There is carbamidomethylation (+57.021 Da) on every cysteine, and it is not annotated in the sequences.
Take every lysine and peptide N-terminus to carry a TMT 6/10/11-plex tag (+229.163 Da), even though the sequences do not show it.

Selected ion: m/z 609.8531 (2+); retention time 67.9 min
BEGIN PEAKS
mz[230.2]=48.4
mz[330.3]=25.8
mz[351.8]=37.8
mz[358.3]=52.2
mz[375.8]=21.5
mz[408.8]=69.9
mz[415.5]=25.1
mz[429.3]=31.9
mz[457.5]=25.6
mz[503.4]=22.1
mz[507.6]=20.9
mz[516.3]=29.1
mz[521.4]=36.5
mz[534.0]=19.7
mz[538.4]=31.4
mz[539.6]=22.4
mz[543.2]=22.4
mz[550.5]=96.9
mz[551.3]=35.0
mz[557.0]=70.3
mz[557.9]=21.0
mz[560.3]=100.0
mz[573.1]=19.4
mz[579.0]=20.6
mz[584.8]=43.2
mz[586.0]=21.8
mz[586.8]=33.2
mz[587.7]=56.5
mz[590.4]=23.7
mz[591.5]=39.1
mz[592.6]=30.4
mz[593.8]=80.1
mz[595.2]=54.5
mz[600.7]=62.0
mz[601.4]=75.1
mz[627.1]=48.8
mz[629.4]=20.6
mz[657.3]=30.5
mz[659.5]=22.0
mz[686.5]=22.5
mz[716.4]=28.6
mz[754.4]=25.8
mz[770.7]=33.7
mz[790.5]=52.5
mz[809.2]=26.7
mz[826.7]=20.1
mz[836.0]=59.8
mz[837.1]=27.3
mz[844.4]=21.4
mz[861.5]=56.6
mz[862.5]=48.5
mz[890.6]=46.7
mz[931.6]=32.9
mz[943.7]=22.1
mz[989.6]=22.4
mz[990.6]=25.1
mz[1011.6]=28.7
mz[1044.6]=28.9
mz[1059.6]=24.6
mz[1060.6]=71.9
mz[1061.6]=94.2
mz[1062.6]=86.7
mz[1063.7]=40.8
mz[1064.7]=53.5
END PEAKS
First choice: QASLSQSIR
Reliability: 99%
Other candidates: -
PTMs: only the fixed ones
Share of listed intensity explained: 20%
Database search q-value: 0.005
Organism: Homo sapiens
Peak identities: y4 at 503.4; y5 at 590.4; y7 at 790.5; y8 at 861.5; b1 at 358.3; b2 at 429.3; b3 at 516.3; b4 at 629.4; b5 at 716.4; b6 at 844.4; b7 at 931.6; b8 at 1044.6; y6-NH3 at 686.5; a1 at 330.3; precursor-H2O^2 at 600.7

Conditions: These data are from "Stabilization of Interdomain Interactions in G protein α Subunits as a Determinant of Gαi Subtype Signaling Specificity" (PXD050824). Sample origin: Homo sapiens. Enzyme used for proteolysis: trypsin. Tandem mass spectra were obtained on Orbitrap Fusion by means of CID fragmentation. MS2 resolution: low (0.5 m/z tolerance).